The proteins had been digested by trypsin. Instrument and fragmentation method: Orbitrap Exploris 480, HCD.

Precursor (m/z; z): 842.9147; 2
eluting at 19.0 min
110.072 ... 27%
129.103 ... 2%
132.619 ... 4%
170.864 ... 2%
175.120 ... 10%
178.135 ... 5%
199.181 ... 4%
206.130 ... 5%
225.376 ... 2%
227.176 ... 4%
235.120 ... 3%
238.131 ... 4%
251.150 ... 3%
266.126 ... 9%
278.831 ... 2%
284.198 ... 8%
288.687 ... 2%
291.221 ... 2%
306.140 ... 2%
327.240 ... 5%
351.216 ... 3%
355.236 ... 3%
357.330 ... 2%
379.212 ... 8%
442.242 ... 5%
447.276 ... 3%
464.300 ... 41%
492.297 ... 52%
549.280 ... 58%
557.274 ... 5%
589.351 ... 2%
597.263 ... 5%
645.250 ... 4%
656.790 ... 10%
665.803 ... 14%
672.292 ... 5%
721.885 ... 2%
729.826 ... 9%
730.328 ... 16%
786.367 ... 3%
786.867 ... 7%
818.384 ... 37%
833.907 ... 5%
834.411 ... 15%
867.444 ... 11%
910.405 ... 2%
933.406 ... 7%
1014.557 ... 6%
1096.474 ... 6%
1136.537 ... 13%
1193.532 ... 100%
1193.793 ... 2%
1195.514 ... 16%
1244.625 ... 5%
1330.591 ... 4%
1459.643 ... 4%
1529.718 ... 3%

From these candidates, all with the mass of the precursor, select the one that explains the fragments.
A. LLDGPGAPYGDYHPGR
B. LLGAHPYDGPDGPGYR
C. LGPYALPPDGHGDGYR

B, namely LLGAHPYDGPDGPGYR.

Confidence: confident, 99%
Peaks accounted for:
- 175.12: y1
- 549.28: y5
- 818.38: y8
- 933.41: y9
- 1096.47: y10
- 1193.53: y11
- 597.26: y11++
- 1330.59: y12
- 665.80: y12++
- 729.83: y14++
- 786.37: y15++
- 227.18: b2
- 284.20: b3
- 355.24: b4
- 492.30: b5
- 589.35: b6
- 867.44: b8
- 1136.54: b11
- 656.79: y12-H2O++
- 199.18: a2
- 327.24: a4
- 464.30: a5
- 833.91: precursor-H2O++
- 834.41: precursor-NH3++
- 235.12: int. HP
- 266.13: int. GAH
- 379.21: int. LGAH
- 645.25: int. PYDGPD
- 110.07: immonium H